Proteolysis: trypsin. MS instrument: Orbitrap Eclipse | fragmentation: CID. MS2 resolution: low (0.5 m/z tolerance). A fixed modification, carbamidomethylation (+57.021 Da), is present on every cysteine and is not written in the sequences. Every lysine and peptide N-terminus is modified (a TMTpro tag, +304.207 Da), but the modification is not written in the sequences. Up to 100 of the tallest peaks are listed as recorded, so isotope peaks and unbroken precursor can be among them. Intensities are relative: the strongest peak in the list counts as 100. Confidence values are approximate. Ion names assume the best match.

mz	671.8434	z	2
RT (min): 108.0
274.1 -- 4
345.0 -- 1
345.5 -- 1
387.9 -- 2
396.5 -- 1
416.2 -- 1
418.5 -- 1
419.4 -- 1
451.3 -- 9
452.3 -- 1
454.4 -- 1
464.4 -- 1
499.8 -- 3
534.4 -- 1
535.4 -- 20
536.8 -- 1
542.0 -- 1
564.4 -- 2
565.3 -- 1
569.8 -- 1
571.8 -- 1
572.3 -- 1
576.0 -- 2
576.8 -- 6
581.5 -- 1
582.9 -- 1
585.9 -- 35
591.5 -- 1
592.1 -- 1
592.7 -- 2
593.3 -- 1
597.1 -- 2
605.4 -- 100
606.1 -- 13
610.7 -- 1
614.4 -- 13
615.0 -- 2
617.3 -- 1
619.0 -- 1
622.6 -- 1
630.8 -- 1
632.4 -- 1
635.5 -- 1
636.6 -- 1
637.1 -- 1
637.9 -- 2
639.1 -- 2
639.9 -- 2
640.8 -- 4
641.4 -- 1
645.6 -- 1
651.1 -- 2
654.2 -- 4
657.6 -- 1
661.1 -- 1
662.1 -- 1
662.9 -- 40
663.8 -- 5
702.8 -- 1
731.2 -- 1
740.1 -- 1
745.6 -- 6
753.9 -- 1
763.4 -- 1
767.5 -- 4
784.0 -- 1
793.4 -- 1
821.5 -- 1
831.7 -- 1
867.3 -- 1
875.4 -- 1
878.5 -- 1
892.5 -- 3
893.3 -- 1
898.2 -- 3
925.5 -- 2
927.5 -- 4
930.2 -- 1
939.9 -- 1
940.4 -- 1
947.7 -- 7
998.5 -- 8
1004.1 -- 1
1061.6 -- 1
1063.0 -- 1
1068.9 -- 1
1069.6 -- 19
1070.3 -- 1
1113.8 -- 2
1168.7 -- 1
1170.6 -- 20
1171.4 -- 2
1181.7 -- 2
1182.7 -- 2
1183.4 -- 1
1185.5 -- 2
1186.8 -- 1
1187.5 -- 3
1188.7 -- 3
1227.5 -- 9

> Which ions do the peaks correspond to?
274.1 -> y3+ +TGP, 576.0 -> y6+ +CAA, 654.2 -> b2+ +YW, 767.5 -> b3+ +L, 927.5 -> b4+ +C, 998.5 -> b5+ +A, 1069.6 -> b6+ +A, 1170.6 -> b7+ +T, 1227.5 -> b8+ +G, 662.9 -> p-H2O++, 1171.4 -> b7+ isotope

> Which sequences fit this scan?
YWLCAATGP
Confidence: almost certain, 99%

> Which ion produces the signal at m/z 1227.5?
The peak at m/z 1227.5 belongs to b8+, i.e. the first 8 residues (YWLCAATG), charge 1+.